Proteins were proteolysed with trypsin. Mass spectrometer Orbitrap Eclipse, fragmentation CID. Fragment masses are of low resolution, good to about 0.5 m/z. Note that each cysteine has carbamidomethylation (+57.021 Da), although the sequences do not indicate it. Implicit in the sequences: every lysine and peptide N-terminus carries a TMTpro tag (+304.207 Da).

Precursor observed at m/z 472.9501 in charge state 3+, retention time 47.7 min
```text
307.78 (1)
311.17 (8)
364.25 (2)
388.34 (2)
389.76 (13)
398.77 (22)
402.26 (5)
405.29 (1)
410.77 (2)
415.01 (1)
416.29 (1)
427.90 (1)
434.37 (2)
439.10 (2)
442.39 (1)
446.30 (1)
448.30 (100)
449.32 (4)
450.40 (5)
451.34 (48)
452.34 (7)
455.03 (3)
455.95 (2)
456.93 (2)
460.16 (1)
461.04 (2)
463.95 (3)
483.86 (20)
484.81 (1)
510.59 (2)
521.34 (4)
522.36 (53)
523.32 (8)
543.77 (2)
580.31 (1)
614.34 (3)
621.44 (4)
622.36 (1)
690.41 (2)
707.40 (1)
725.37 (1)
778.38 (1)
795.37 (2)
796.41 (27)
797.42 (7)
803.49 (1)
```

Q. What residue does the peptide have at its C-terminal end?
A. Lysine (K)

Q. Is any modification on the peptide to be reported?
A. Modifications to report: none.

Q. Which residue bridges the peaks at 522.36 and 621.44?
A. Observed 99.08, residue mass 99.07, matched to valine (V).

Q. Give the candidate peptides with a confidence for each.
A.
1. AFDSAVAK, near certain

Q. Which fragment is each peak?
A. 311.17 is y3^2+; 389.76 is b5-18^2+; 398.77 is b5^2+; 451.34 is y1; 452.34 is y1 isotope; 483.86 is b7^2+; 521.34 is y7^2+; 522.36 is y2; 621.44 is y3; 622.36 is y3 isotope; 796.41 is b5; 797.42 is b5 isotope

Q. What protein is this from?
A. MICOS complex subunit MIC60 (IMMT, Q16891), residues 444 to 451.

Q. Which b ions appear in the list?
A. b5 and b7.